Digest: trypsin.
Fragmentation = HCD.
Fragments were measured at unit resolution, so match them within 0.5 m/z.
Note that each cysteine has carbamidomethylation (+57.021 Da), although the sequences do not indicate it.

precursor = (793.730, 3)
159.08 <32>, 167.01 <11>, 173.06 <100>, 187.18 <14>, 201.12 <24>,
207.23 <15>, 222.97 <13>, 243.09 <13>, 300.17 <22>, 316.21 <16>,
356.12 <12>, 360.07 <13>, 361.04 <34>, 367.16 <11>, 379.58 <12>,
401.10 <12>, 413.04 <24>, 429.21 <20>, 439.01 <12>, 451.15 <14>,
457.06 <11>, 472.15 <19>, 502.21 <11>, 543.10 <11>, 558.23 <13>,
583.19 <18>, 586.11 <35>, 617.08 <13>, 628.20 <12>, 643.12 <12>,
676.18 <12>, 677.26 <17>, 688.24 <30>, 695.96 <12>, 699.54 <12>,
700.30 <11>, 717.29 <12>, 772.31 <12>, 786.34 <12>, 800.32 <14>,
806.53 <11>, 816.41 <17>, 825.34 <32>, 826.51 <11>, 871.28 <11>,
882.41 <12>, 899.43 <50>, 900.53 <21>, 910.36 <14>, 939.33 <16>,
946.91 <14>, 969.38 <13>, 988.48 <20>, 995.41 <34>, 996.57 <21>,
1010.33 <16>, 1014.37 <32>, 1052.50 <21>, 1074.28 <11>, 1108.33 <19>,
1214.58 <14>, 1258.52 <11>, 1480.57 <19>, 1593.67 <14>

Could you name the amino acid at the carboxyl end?
G, glycine.

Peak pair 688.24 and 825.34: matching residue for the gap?
Peak-to-peak difference 137.10; matches histidine (H), residue mass 137.06.

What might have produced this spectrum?
TVGGKEDVIWELLNHAQEHFG (0.99)

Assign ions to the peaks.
{"222.97": "y2", "360.07": "y3", "617.08": "y5", "688.24": "y6", "825.34": "y7", "939.33": "y8", "1052.50": "y9", "583.19": "y10++", "1480.57": "y12", "1593.67": "y13", "969.38": "y16++", "201.12": "b2", "786.34": "b8", "899.43": "b9", "543.10": "b10++", "1214.58": "b11", "1010.33": "b18++", "173.06": "a2", "882.41": "b9-NH3 or b16++", "159.08": "Imm-W", "826.51": "y7 iso1", "900.53": "b9 iso1"}

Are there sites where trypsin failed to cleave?
1 missed, following K5.

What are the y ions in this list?
y2, y3, y5, y6, y7, y8, y9, y10, y12, y13 and y16.